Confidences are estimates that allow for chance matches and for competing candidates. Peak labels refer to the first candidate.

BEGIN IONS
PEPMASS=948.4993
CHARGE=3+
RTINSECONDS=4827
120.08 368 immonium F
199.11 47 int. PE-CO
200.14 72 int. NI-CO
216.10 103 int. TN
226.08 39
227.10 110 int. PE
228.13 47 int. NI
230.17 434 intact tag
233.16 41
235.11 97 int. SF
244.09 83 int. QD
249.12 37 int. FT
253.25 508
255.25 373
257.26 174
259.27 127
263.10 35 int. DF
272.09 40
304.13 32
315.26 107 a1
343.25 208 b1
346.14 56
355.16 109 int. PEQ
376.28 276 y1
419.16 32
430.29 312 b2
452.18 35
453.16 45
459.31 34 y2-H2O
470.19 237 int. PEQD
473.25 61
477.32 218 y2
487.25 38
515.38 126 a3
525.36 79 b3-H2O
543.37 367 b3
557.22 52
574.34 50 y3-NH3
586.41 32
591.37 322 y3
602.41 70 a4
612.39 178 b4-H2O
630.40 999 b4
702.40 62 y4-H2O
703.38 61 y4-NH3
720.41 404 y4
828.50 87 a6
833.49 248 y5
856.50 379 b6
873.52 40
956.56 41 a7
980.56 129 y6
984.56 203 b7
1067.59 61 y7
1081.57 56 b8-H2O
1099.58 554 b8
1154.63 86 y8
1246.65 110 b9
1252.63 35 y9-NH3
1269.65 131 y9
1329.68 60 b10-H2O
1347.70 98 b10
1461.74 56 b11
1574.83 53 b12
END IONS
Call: (tmt)-ISISPEQDFTNIDSSFIENTK(tmt)
ID confidence: 99%
Modifications: a TMT 6/10/11-plex tag on the N-terminus and a TMT 6/10/11-plex tag on K21
Calculated mass: 2842.4642 Da
Precursor error: +4.2 ppm
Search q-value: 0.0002
Protein's organism: Pisum sativum
Neutral mass: 2842.476 Da
Stretches of unproven order: P5-E6

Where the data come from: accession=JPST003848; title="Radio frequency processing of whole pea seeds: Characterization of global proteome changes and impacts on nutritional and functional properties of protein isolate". Source organism: Lathyrus oleraceus subsp. oleraceus. Recorded for this sample: material: seed protein isolate. Enzyme: trypsin. Mass spectrometer: Q Exactive.